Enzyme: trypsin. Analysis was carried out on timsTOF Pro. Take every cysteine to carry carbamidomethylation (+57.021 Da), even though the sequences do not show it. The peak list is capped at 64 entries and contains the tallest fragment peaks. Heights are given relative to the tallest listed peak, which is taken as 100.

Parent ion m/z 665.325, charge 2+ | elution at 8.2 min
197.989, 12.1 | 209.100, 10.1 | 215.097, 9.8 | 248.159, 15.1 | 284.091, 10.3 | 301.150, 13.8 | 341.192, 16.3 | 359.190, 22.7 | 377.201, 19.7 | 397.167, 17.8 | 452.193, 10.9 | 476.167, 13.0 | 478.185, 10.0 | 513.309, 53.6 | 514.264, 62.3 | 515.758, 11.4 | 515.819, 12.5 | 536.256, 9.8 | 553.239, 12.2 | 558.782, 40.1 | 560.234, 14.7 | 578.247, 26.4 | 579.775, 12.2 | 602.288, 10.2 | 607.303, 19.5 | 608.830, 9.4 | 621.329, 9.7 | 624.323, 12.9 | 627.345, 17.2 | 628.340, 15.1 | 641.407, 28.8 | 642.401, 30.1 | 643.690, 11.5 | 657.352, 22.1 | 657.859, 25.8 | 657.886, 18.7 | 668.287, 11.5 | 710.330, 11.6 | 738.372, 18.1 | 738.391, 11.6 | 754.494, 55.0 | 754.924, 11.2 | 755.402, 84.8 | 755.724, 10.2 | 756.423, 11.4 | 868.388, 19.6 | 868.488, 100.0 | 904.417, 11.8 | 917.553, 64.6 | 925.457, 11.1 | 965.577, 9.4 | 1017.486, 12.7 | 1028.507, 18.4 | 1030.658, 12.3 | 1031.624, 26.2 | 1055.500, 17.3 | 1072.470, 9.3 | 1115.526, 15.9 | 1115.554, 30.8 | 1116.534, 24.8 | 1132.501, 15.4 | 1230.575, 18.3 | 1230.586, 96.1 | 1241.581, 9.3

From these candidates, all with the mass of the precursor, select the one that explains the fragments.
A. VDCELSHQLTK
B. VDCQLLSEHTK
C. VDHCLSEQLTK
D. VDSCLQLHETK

(D)

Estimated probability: 99%
Fragment assignments:
m/z 248.159: y2
m/z 359.190: y3-H2O
m/z 377.201: y3
m/z 514.264: y4
m/z 627.345: y5
m/z 738.372: y6-NH3
m/z 755.402: y6
m/z 868.488: y7
m/z 1028.507: y8
m/z 1115.554: y9
m/z 1230.575: y10